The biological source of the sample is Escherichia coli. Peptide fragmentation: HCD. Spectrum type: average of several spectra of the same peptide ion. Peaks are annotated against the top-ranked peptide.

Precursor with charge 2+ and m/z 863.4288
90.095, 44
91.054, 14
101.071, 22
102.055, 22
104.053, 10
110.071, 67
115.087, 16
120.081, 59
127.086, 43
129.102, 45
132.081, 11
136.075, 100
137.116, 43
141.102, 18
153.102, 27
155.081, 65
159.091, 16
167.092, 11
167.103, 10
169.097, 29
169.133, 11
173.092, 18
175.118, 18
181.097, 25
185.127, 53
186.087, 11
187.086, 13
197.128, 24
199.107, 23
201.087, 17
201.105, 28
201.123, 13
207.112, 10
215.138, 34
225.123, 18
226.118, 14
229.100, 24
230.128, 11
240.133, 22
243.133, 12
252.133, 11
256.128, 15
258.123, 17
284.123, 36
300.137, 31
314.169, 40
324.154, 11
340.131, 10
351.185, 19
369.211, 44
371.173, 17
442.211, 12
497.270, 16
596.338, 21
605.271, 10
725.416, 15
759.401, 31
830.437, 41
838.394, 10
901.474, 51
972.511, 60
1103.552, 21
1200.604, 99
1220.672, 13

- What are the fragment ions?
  [(185.127, "y1"), (369.211, "y3"), (497.270, "y4"), (596.338, "y5"), (759.401, "y6"), (830.437, "y7"), (901.474, "y8"), (972.511, "y9"), (1103.552, "y10"), (1200.604, "y11"), (243.133, "b2"), (225.123, "b2-H2O"), (102.055, "a1"), (215.138, "a2"), (284.123, "internal GPE"), (300.137, "internal PMA"), (324.154, "internal PEP"), (371.173, "internal PMAA"), (442.211, "internal PMAAA"), (605.271, "internal PMAAAY"), (101.071, "Q immonium"), (104.053, "M immonium"), (136.075, "Y immonium")]

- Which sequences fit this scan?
  * ELGPEPMAAAYVQPSR[+10.0083]	very high

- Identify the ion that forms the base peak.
  m/z 136.075, ion Y immonium, the immonium ion of tyrosine.

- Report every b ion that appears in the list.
  b2.

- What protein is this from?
  Glycine--tRNA ligase alpha subunit (glyQ, P00960), residues 48 to 63.

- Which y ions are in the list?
  y1, y3, y4, y5, y6, y7, y8, y9, y10 and y11.